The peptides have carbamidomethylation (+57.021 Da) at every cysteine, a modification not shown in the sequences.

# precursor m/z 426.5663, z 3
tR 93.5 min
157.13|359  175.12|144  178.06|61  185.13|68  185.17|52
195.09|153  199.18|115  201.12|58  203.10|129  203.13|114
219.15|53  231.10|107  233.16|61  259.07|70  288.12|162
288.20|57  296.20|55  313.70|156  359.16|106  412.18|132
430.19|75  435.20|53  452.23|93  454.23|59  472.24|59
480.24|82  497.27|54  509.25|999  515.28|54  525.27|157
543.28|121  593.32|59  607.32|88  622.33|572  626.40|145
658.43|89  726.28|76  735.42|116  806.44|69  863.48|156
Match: AITEGAILGNYR, 0.99
Modifications: none
Molecular formula: C56H92N16O18
Error: -0.4 ppm
Matched intensity: 67%
Bonds covered: 8 of 11
Protein match: Probable cytosol aminopeptidase (pepA, O67868)
Taxon: Aquifex aeolicus
Precursor neutral mass: 1276.677 Da
Residues whose order the peaks leave open: A1-I2, T3-E4, N10-Y11
Identified fragments: 509.25 [y4]; 622.33 [y5]; 157.13 [a2]; 288.12 [int. TEG]; 525.27 [b6-H2O]; 863.48 [y8]; 175.12 [y1]; 203.10 [int. TE-CO]; 543.28 [b6]; 735.42 [y6]; 231.10 [int. TE]; 359.16 [int. TEGA]; 452.23 [y3]; 806.44 [y7]; 185.13 [b2]; 454.23 [b5-H2O]; 472.24 [b5]; 515.28 [a6]; 435.20 [y3-NH3]

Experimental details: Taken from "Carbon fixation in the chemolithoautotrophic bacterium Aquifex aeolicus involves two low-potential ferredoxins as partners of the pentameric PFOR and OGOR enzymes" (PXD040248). Organism: Aquifex aeolicus. Recorded for this sample: strain: VF5; material: cells; medium: SME mineral medium with thiosulfate under H2/CO2; time: late exponential phase; extract: total protein extract (5% SDS), S-Trap digestion. Digested with trypsin. Instrument: Q Exactive (fragmentation by HCD).